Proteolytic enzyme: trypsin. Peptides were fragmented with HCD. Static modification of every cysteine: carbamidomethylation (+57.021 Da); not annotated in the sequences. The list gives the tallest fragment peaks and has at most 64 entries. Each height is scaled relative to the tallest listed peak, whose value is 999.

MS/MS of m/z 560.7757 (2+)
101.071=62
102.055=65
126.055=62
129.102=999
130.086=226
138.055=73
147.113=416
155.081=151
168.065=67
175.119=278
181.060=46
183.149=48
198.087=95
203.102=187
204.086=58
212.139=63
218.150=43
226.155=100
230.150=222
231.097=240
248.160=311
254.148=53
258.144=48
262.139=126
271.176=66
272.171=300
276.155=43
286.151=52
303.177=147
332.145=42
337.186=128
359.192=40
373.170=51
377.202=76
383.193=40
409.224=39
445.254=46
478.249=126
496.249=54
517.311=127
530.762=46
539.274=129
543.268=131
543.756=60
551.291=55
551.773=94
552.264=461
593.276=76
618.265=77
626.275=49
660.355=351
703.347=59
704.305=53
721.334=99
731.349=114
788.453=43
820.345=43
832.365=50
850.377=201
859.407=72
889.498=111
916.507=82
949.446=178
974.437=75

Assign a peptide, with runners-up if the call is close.
(+43.01)-KVEQDTETK
Posterior probability: 99%
Next best: n/a

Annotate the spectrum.
129.10 y1-H2O, 552.26 p-NH3(2+), 147.11 y1, 248.16 y2, 130.09 y1-NH3, 230.15 y2-H2O, 850.38 y7, 949.45 y8, 478.25 y4, 721.33 y6, 551.77 p-H2O(2+), 593.28 y5, 377.20 y3, 974.44 b8, 271.18 b2, 102.06 immonium E, 101.07 immonium Q, 254.15 b2-NH3, 704.31 y6-NH3, 832.37 y7-H2O, 626.28 b5-NH3, 332.15 TET internal, 383.19 b3-NH3, 359.19 y3-H2O

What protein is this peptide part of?
Insulin-like growth factor 2 mRNA-binding protein 1 (IGF2BP1, Q9NZI8), residues 301 to 309.

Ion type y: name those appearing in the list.
y1, y2, y3, y4, y5, y6, y7 and y8.

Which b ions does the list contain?
b2 and b8.